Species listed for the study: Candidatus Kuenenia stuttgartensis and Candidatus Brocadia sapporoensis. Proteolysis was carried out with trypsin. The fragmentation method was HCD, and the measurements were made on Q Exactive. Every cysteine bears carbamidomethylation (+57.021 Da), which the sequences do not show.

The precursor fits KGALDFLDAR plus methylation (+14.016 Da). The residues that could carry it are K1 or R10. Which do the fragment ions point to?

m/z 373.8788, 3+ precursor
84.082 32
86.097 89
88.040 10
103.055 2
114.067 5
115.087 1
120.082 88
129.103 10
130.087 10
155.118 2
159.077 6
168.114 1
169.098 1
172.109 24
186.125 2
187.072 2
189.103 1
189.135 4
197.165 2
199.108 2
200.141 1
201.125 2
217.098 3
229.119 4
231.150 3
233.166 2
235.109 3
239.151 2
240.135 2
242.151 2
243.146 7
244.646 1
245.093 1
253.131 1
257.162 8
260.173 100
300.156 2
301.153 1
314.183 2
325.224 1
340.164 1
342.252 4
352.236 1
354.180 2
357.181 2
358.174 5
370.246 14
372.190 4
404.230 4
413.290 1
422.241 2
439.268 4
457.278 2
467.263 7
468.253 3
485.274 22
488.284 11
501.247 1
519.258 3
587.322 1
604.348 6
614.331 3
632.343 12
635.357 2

The assignment to R10 agrees with y2 at 260.173, b4 at 370.246 and b5 at 485.274, while the assignment to K1 does not. The modification is on R10: KGALDFLDAR(me).

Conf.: probable
Explained peaks:
| m/z | ion |
|---|---|
| 189.14 | y1 |
| 260.17 | y2 |
| 488.28 | y4 |
| 244.65 | y4++ |
| 635.36 | y5 |
| 186.13 | b2 |
| 257.16 | b3 |
| 370.25 | b4 |
| 485.27 | b5 |
| 632.34 | b6 |
| 172.11 | y1-NH3 |
| 243.15 | y2-NH3 |
| 358.17 | y3-NH3 |
| 168.11 | b2-H2O |
| 169.10 | b2-NH3 |
| 239.15 | b3-H2O |
| 240.14 | b3-NH3 |
| 352.24 | b4-H2O |
| 467.26 | b5-H2O |
| 614.33 | b6-H2O |
| 342.25 | a4 |
| 457.28 | a5 |
| 604.35 | a6 |
| 159.08 | int DA-CO |
| 187.07 | int DA |
| 201.13 | int LD-CO |
| 229.12 | int LD |
| 242.15 | int GAL |
| 300.16 | int ALD |
| 357.18 | int GALD |
| 84.08 | immonium K-NH3 |
| 86.10 | immonium L/I |
| 88.04 | immonium D |
| 120.08 | immonium F |